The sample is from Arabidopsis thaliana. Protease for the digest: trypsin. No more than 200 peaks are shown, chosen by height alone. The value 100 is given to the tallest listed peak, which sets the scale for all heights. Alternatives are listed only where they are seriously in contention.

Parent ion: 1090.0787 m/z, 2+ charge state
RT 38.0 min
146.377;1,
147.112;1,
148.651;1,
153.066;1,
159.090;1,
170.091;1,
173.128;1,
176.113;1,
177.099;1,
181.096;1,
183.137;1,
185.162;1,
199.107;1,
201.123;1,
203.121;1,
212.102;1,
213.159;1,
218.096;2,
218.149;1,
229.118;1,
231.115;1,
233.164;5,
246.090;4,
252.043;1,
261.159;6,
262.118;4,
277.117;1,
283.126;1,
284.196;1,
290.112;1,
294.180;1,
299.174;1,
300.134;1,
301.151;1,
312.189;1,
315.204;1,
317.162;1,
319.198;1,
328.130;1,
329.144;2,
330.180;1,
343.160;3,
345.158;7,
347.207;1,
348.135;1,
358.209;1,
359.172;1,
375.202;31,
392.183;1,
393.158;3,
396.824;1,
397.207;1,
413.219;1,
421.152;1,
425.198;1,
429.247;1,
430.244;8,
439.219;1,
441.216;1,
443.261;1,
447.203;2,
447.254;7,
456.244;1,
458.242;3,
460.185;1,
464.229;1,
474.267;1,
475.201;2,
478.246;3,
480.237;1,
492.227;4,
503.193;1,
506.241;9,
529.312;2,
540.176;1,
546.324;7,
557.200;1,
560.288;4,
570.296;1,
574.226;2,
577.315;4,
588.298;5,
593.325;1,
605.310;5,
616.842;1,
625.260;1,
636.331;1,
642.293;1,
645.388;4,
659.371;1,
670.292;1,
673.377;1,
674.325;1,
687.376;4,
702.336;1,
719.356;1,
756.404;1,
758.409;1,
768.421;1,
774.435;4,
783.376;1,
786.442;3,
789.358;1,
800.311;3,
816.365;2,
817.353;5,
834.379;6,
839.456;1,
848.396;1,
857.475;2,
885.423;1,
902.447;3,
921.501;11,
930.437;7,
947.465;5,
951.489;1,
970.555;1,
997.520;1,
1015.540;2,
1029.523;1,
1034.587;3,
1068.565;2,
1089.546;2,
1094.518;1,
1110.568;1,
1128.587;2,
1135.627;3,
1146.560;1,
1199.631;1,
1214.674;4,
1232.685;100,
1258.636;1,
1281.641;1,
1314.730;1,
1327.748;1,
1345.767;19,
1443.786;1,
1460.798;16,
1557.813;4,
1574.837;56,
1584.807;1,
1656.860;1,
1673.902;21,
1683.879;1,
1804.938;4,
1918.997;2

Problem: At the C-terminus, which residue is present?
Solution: Lysine, i.e. K.

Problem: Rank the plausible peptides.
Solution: LFNMVNDLPTIFEVVAGTAK
Match confidence: confident, 99%
Lower-ranked matches: none found

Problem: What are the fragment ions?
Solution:
y1 147.112
int. PT-H2O 181.096
int. PT 199.107
y2-NH3 201.123
int. MV-CO 203.121
int. NM-CO 218.096
y2 218.149
int. DL 229.118
int. MV 231.115
a2 233.164
int. NM 246.090
b2 261.159
int. FN 262.118
int. FE 277.117
int. LPT-H2O 294.180
int. AGTA 301.151
int. LPT 312.189
y3 319.198
int. VND 329.144
int. NDL 343.160
int. NMV 345.158
a3 347.207
y4-H2O 358.209
b3 375.202
int. FNM 393.158
y5-H2O 429.247
y5 447.254
int. MVND 460.185
a4 478.246
int. FNMV 492.227
b4 506.241
y6 546.324
a5 577.315
int. PTIFE 588.298
b5 605.310
y12++ 616.842
y7 645.388
b6 719.356
y8 774.435
b7-H2O 816.365
b7-NH3 817.353
b7 834.379
y9 921.501
b8-NH3 930.437
b8 947.465
y18-NH3++ 951.489
y10 1034.587
y11 1135.627
y12-H2O 1214.674
y12 1232.685
b11 1258.636
y13-H2O 1327.748
y13 1345.767
y14 1460.798
y15-NH3 1557.813
y15 1574.837
y16 1673.902
y17 1804.938
y18 1918.997

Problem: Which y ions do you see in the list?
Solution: y1, y2, y3, y5, y6, y7, y8, y9, y10, y11, y12, y13, y14, y15, y16, y17 and y18.

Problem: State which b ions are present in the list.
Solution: b2, b3, b4, b5, b6, b7, b8 and b11.